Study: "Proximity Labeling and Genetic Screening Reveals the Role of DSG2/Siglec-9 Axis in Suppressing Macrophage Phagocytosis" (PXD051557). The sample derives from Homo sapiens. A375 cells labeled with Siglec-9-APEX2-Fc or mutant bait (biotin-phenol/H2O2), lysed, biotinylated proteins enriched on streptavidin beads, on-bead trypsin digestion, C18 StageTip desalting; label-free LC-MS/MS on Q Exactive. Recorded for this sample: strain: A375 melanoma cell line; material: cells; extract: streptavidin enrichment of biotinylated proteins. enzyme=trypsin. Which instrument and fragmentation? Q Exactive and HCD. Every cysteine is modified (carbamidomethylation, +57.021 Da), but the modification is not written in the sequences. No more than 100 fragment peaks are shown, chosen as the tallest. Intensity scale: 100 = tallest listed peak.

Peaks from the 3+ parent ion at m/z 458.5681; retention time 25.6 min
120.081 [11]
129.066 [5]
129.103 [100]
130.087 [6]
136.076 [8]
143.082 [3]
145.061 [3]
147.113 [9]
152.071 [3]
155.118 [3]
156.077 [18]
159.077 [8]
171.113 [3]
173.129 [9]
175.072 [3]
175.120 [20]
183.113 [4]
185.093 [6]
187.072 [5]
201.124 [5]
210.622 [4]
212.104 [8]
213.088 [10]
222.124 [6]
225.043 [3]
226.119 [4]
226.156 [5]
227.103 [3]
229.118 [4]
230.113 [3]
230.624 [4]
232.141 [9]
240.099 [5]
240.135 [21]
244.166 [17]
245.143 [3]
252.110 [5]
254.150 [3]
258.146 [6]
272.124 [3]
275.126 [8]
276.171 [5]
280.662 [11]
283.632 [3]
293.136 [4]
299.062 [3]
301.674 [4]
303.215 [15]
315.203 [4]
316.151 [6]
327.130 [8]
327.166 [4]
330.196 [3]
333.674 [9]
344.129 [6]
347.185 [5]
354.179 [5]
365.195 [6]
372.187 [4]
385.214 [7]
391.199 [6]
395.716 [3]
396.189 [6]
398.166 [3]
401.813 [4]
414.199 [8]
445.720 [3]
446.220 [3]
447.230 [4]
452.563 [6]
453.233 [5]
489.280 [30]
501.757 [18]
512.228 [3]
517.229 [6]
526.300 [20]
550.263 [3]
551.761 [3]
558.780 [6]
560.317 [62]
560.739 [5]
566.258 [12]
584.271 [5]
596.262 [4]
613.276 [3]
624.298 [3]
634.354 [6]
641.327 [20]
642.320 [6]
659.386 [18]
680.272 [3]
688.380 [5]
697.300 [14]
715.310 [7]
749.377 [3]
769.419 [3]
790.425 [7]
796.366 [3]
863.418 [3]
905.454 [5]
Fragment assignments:
560.317 → y_5
489.280 → y_4
240.135 → b_2-H2O
175.120 → y_1
501.757 → y_9++
659.386 → y_6
303.215 → y_2
697.300 → b_6-H2O
566.258 → b_5-H2O
280.662 → y_5++
327.130 → NPD internal
790.425 → y_7
715.310 → b_6
452.563 → precursor-H2O+++
344.129 → PDM internal
258.146 → b_2
558.780 → y_10++
905.454 → y_8
584.271 → b_5
453.233 → y_8++
354.179 → b_3-H2O
226.119 → b_4-H2O++
372.187 → b_3
395.716 → y_7++
245.143 → y_4++
550.263 → y_10-NH3++
330.196 → y_6++
796.366 → b_7-H2O
283.632 → b_5-H2O++
Candidate peptides:
1. EKNPDMVAGEKR 99%
Mods: none; Calculated mass: 1372.6769 Da; Intensity explained: 39%; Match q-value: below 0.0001